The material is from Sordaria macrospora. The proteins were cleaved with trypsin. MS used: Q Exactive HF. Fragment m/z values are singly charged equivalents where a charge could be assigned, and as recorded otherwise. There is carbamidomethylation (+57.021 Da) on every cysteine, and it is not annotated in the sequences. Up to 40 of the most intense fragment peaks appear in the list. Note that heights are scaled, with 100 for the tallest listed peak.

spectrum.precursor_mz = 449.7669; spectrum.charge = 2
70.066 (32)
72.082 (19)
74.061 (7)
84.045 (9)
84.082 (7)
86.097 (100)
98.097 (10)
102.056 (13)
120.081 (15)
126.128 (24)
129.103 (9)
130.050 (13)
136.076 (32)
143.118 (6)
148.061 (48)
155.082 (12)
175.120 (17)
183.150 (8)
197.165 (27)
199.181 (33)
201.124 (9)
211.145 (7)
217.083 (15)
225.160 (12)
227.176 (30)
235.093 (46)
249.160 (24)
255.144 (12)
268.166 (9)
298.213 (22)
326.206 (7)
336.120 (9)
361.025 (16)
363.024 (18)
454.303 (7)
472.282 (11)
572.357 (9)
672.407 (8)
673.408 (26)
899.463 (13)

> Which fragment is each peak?
148.06 -> y1+ +E; 235.09 -> y2+ +S; 227.18 -> b2+ +LL; 298.21 -> b3+ +A; 454.30 -> b5+ +VG; 130.05 -> y1-H2O+; 217.08 -> y2-H2O+; 199.18 -> a2+; 155.08 -> internal GP; 183.15 -> internal PL-CO; 201.12 -> internal LS; 211.15 -> internal PL; 268.17 -> internal GPL; 70.07 -> imm. P; 72.08 -> imm. V; 84.05 -> imm. E-H2O; 86.10 -> imm. L/I; 102.06 -> imm. E

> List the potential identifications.
1) LLAVGPLSE (99%)

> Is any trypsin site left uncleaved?
There are none.

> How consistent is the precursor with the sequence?
The m/z should be 449.7658 in theory, so the error is +2.3 ppm.

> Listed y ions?
y1 and y2.

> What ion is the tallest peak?
Identity of m/z 86.097: imm. L/I - the immonium ion of leucine or isoleucine.